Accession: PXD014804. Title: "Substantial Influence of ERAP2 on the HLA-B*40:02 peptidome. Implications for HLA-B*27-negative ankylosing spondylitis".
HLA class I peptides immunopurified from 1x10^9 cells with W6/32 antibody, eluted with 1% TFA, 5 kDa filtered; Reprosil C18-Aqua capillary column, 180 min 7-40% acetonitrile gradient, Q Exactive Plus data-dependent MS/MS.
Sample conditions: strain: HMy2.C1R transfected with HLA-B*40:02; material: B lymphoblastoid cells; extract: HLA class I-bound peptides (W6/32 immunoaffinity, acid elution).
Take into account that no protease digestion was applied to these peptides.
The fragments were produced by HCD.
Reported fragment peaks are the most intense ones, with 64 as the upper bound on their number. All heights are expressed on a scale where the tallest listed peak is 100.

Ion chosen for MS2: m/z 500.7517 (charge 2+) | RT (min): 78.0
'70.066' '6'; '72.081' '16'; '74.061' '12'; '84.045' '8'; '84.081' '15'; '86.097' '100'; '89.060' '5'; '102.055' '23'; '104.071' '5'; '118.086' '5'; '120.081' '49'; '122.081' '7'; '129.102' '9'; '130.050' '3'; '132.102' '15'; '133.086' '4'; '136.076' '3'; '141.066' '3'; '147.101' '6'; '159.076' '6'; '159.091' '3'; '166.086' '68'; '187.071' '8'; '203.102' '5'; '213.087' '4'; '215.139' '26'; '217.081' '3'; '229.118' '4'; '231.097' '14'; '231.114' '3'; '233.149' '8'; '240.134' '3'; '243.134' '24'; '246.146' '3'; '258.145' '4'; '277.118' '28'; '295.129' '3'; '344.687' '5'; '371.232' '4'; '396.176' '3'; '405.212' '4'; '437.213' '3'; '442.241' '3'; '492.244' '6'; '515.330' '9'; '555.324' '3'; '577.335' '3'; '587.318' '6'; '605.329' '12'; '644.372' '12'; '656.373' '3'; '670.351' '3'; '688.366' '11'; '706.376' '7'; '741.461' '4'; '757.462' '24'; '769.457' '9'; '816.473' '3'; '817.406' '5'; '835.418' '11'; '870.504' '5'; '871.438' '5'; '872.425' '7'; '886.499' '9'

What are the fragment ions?
imm(T) 74.061
imm(E-H2O) 84.045
imm(K-NH3) 84.081
imm(L/I) 86.097
imm(E) 102.055
imm(F) 120.081
y1 166.086
int(TE-CO) 203.102
int(TE-H2O) 213.087
int(IT) 215.139
int(TE) 231.097
b2-H2O 240.134
b2 258.145
y2-H2O 277.118
y2 295.129
b6-H2O++ 344.687
y3 396.176
b3 405.212
b4 492.244
a5 577.335
b5-H2O 587.318
b5 605.329
b6-H2O 688.366
b6 706.376
b7-H2O 817.406
b7 835.418

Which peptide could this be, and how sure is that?
KEFSITEF, probability 99%

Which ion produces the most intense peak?
m/z 86.097 is labelled imm(L/I), which refers to the immonium ion of leucine or isoleucine.

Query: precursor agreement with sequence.
The calculated m/z is 500.7529, so the error is -2.5 ppm.

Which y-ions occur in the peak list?
y1, y2 and y3.

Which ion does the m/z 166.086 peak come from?
What appears at m/z 166.086 is y1, namely the last residue (F), charge 1+.